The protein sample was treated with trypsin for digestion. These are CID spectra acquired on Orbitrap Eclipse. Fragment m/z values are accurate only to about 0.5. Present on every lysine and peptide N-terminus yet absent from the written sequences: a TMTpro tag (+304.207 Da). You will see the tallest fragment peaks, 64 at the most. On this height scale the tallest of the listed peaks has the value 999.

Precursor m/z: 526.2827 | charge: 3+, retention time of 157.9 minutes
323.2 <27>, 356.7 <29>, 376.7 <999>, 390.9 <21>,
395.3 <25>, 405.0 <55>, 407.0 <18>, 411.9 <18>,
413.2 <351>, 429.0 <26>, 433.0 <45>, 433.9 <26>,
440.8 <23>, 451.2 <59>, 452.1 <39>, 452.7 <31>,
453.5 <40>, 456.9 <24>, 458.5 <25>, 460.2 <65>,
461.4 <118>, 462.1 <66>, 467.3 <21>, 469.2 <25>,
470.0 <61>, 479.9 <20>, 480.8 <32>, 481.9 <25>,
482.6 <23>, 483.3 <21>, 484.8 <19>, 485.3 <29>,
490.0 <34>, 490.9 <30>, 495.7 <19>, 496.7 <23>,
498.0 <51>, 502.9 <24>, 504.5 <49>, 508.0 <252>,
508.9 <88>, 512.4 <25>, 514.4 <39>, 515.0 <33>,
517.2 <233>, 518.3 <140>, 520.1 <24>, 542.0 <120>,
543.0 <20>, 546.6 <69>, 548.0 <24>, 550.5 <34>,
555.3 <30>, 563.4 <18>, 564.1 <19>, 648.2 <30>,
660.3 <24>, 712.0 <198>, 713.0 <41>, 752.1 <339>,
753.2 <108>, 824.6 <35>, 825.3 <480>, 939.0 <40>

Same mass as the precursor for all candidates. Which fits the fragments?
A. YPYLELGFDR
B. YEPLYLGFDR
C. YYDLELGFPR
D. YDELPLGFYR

Option: D; peptide: YDELPLGFYR. Matched ions (b and y): 1 for A, 2 for B, 1 for C and 9 for D.

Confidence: firm, 98%
Ion assignments: 376.7: y6^2; 825.3: b4; 413.2: b4^2; 752.1: y6; 712.0: b3; 542.0: y4; 461.4: b5^2; 753.2: y6 iso1; 713.0: b3 iso1; 543.0: y4 iso1